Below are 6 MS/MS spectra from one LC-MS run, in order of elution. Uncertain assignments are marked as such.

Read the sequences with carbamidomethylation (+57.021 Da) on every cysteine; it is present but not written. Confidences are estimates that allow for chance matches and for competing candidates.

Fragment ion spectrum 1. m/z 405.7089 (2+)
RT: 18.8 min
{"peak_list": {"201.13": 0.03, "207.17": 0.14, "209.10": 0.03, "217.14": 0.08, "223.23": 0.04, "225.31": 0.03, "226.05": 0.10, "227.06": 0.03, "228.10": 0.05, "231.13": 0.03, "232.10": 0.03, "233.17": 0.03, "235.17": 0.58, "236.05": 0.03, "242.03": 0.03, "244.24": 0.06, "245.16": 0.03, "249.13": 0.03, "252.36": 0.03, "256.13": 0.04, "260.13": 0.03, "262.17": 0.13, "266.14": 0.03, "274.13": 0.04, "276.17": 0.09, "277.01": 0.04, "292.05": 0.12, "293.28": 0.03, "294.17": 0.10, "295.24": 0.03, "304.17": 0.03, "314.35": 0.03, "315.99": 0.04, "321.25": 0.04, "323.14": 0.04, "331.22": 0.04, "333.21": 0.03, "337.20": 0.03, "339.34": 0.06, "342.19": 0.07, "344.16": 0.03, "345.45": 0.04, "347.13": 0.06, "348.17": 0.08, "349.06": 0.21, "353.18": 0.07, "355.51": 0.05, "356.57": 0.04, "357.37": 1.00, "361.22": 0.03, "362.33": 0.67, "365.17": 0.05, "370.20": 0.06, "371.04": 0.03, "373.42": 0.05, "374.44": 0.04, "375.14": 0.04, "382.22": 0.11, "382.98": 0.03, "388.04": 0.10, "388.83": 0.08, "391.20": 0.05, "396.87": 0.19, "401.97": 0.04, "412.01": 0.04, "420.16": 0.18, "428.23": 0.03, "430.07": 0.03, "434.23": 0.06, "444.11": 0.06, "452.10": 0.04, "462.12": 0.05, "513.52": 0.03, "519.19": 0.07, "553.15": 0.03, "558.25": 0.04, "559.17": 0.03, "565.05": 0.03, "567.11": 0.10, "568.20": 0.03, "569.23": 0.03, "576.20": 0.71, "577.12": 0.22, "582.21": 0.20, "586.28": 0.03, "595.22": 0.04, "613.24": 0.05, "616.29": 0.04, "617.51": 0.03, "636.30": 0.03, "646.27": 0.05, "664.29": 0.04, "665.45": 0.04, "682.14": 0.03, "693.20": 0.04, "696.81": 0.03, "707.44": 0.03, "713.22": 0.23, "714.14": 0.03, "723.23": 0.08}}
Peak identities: 262.17 -> y2 +DK, 349.06 -> y3 +S, 420.16 -> y4 +A, 519.19 -> y5 +V, 576.20 -> y6 +G, 713.22 -> y7 +H, 357.37 -> y7^2+, 235.17 -> b2 +PH, 292.05 -> b3 +G, 391.20 -> b4 +V, 462.12 -> b5 +A, 664.29 -> b7 +SD, 558.25 -> y6-H2O, 444.11 -> b5-H2O, 207.17 -> a2, 396.87 -> p-H2O^2+, 577.12 -> y6 13C, 714.14 -> y7 13C
Candidate peptides: {"PHGVASDK": "99%"}

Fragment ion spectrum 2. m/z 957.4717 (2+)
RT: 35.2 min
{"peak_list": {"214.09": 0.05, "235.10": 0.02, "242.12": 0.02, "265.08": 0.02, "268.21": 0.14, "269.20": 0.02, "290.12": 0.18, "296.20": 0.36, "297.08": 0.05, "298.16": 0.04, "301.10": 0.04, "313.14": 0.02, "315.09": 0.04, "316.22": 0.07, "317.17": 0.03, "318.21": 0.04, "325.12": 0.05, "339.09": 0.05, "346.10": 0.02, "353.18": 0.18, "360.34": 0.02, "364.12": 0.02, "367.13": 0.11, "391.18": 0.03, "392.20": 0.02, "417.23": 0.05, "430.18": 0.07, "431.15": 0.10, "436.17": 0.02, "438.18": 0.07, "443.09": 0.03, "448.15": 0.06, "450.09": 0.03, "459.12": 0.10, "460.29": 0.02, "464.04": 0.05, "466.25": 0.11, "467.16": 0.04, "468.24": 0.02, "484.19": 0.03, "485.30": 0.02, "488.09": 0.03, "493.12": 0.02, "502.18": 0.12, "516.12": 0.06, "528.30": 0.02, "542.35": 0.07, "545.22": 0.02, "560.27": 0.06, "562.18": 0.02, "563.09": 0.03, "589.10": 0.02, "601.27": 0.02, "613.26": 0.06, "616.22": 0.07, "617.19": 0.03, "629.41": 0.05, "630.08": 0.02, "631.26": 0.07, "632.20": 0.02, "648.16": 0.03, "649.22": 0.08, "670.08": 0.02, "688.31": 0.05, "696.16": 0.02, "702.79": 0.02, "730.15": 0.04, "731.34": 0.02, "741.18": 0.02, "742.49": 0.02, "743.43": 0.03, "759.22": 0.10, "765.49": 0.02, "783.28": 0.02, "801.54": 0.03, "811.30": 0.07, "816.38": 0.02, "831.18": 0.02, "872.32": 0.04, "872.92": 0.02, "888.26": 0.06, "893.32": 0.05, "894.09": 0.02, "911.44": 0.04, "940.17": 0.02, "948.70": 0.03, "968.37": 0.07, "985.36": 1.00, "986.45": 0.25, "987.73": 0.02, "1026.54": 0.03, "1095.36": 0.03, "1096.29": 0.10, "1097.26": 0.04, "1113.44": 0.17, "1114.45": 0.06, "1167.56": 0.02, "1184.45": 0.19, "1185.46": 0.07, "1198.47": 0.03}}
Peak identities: 290.12 -> y2 +DR, 502.18 -> y4 +PD, 616.22 -> y5 +N, 888.26 -> y8 +GSQ, 985.36 -> y9 +P, 1113.44 -> y10 +Q, 1184.45 -> y11 +A, 268.21 -> b3 +GIP, 367.13 -> b4 +V, 466.25 -> b5 +V, 629.41 -> b6 +Y, 801.54 -> b8 +TA, 1026.54 -> b10 +QP, 968.37 -> y9-NH3, 1095.36 -> y10-H2O, 911.44 -> b9-H2O, 438.18 -> a5, 601.27 -> a6, 467.16 -> b5 13C, 617.19 -> y5 13C, 986.45 -> y9 13C, 1114.45 -> y10 13C, 1185.46 -> y11 13C
Candidate peptides: {"GIPVVYTAQPGSQNPDDR": "99%"}

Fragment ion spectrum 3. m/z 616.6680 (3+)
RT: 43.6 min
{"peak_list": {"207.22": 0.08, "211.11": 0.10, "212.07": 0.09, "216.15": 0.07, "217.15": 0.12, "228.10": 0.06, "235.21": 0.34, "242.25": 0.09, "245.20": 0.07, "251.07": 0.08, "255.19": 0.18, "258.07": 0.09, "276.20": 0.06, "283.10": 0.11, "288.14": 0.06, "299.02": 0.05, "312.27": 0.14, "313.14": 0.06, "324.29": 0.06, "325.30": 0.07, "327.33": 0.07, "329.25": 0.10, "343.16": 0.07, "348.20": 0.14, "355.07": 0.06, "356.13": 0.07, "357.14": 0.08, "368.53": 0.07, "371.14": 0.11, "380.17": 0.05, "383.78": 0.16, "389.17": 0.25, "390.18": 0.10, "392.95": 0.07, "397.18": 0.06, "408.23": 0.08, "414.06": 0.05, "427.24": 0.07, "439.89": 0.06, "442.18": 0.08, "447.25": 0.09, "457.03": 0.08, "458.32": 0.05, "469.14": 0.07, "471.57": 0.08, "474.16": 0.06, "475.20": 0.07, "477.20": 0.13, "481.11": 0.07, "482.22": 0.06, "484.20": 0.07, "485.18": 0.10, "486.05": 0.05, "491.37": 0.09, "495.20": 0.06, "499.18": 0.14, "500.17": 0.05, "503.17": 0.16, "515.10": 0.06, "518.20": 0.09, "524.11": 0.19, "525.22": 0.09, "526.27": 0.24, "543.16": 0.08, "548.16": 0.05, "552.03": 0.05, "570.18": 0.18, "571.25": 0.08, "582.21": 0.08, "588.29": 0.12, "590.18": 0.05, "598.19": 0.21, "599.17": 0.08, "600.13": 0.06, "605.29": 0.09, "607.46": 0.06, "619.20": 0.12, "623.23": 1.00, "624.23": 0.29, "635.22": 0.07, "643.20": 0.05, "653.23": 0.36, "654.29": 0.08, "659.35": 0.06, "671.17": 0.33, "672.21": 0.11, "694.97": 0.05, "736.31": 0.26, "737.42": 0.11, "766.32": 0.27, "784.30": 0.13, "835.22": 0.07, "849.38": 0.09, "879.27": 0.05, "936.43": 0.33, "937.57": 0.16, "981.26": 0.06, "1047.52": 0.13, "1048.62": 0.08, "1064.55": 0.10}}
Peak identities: 276.20 -> y2 +EK, 389.17 -> y3 +L, 526.27 -> y4 +H, 623.23 -> y5 +P, 312.27 -> y5^2+, 736.31 -> y6 +L, 849.38 -> y7 +L, 936.43 -> y8 +S, 1064.55 -> y9 +Q, 499.18 -> b6, 570.18 -> b7 +A, 671.17 -> b8 +T, 784.30 -> b9 +I, 258.07 -> y2-H2O, 371.14 -> y3-H2O, 605.29 -> y5-H2O, 1047.52 -> y9-NH3, 481.11 -> b6-H2O, 383.78 -> b9-H2O^2+, 653.23 -> b8-H2O or b14-H2O^2+, 571.25 -> b7 13C, 624.23 -> y5 13C, 672.21 -> b8 13C, 737.42 -> y6 13C, 937.57 -> y8 13C, 1048.62 -> y9-NH3 13C
Candidate peptides: {"AGTAT(-h2o)DATIQSLLPHLEK": "25%", "AGT(-h2o)ATDATIQSLLPHLEK": "20%", "AGTATDAT(-h2o)IQSLLPHLEK": "20%", "AGTATD(-h2o)ATIQSLLPHLEK": "15%"}

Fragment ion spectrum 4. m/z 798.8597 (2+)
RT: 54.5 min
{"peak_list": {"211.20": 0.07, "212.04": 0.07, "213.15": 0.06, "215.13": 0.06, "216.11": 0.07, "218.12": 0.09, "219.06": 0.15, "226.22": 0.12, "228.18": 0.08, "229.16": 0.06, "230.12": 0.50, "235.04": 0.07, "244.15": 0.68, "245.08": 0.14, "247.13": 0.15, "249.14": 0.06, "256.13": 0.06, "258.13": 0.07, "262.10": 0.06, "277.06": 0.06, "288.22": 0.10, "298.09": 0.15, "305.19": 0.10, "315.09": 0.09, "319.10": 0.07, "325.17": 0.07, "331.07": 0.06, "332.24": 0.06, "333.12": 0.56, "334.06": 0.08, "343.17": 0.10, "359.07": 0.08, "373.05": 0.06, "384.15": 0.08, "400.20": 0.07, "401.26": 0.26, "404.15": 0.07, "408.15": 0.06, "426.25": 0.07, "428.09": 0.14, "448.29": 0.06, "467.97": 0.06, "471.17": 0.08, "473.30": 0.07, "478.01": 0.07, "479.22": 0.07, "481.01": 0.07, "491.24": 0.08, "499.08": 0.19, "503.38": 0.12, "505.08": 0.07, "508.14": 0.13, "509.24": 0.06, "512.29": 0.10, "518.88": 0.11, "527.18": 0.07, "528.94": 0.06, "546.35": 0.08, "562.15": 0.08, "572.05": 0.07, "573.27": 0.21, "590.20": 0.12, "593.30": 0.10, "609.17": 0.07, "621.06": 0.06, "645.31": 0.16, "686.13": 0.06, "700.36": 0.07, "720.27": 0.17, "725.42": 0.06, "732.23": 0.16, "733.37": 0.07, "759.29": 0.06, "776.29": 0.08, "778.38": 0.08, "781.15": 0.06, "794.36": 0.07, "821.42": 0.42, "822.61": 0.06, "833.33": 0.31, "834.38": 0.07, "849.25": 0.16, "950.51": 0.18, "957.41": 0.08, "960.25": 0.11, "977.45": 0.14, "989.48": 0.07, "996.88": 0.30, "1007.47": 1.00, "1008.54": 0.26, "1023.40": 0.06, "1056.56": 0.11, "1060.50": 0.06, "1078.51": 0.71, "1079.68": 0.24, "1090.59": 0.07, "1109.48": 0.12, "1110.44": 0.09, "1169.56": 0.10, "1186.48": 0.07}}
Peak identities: 288.22 -> y2 +LR, 401.26 -> y3 +L, 573.27 -> y5 +GD, 720.27 -> y6 +F, 821.42 -> y7 +T, 950.51 -> y8 +E, 1007.47 -> y9 +G, 1078.51 -> y10 +A, 333.12 -> b3 +N(deam)GC, 590.20 -> b5 +WA, 776.29 -> b7 +GE, 989.48 -> y9-H2O, 1060.50 -> y10-H2O, 315.09 -> b3-H2O, 759.29 -> b7-NH3, 305.19 -> a3, 562.15 -> a5, 849.25 -> a8, 822.61 -> y7 13C, 1008.54 -> y9 13C, 1079.68 -> y10 13C
Candidate peptides: {"N(deam)GCWAGETFGDLLR": "99%"}

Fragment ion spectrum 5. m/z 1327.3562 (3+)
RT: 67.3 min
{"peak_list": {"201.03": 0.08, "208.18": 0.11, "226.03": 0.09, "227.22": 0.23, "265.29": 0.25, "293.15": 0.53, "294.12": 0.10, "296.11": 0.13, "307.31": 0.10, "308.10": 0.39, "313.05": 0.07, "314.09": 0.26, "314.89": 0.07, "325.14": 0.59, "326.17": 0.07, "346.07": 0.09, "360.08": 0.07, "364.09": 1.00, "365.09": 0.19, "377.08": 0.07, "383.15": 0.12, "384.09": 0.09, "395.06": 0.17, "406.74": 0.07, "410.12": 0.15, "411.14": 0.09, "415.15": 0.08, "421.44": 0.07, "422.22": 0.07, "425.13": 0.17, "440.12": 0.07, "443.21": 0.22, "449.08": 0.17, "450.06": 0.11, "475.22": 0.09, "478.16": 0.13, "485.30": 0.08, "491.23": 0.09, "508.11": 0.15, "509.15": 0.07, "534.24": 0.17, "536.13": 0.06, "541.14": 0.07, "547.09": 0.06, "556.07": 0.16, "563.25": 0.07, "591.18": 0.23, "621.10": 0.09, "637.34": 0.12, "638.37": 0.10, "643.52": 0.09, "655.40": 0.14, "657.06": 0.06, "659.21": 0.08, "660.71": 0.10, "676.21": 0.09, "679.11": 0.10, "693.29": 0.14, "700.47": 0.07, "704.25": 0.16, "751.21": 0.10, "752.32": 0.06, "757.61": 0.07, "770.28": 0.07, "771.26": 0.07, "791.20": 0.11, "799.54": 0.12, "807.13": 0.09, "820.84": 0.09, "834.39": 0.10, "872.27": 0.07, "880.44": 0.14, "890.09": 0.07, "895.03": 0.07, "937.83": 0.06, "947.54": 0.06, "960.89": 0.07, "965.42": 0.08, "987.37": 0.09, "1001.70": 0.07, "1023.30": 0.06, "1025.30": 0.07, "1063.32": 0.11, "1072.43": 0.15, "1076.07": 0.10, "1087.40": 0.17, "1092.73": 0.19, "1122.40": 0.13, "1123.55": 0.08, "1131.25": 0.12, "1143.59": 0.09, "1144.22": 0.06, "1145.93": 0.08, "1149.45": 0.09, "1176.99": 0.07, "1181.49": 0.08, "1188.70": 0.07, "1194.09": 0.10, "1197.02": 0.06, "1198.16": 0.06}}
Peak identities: 395.06 -> y3 +TFK, 508.11 -> y4 +I, 637.34 -> y5 +E, 880.44 -> y7 +QD, 1122.40 -> y9 +EI, 1092.73 -> y28^3+, 1149.45 -> y30^3+ +GI, 293.15 -> b2 +YE, 364.09 -> b3 +A, 534.24 -> b5 +IG, 591.18 -> b6 +G, 704.25 -> b7 +I, 791.20 -> b8 +S, 1072.43 -> b11 +PLA, 491.23 -> y4-NH3, 346.07 -> b3-H2O, 365.09 -> b3 13C, 509.15 -> y4 13C, 1123.55 -> y9 13C
Candidate peptides: {"YEAIGGISPLAKITEEQAHNLEQHLNEIQDEITFK isolated at M+1": "75%", "YEAIGGISPLAKITEEQAHNLEQHLN(deam)EIQDEITFK": "5%", "YEAIGGISPLAKITEEQAHN(deam)LEQHLNEIQDEITFK": "5%"}

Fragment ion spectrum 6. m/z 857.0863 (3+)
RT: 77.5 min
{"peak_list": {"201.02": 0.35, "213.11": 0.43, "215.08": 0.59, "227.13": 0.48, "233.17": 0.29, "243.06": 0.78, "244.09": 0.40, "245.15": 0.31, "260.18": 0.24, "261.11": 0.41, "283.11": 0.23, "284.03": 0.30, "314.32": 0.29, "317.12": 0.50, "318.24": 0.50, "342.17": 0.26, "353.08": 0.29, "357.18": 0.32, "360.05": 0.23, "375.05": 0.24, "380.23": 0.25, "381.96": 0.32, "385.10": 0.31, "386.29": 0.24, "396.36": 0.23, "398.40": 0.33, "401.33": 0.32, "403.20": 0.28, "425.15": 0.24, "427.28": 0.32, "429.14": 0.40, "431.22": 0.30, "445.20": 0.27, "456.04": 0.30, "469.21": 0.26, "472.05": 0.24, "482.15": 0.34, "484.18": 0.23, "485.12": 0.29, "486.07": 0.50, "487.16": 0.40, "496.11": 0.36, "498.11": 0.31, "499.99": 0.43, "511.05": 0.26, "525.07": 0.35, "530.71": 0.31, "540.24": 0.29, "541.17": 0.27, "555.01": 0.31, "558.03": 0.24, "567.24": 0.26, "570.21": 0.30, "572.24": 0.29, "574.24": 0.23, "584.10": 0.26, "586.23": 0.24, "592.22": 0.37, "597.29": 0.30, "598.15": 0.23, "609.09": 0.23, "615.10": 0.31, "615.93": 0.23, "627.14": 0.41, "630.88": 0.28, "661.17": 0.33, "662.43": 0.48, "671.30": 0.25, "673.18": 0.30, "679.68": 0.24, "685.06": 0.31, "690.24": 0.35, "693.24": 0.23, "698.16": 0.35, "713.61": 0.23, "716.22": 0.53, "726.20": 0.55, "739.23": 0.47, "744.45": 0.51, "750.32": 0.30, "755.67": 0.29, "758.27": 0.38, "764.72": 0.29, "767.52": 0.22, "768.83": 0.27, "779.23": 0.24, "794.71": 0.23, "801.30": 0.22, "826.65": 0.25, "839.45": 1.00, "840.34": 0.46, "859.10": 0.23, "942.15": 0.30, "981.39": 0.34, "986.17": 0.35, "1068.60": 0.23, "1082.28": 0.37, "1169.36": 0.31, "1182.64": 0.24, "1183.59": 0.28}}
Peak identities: 801.30 -> y14^2+, 572.24 -> y15^3+ +L, 627.14 -> b6, 201.02 -> a2, 716.22 -> y12^2+ or b13^2+, 744.45 -> y13^2+ or b14^2+
Candidate peptides: {"NNNNIGIDLIGYEGTADKNDYVR isolated at M+1": "35%"}

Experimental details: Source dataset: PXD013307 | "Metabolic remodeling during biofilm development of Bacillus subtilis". Sample from Bacillus subtilis subsp. subtilis NCIB 3610 = ATCC 6051 = DSM 10. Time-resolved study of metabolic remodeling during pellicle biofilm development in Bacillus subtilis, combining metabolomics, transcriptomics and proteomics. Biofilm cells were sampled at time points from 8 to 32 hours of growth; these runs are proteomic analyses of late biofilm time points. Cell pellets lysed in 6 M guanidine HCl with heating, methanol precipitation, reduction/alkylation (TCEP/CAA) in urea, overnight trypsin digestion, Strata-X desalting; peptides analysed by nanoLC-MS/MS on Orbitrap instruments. Experimental condition: strain: NCIB 3610; material: pellicle biofilm cells; time: 32 h. The digest was prepared with trypsin. The method of fragmentation was HCD. The fragment scans are low resolution (about ±0.5 m/z).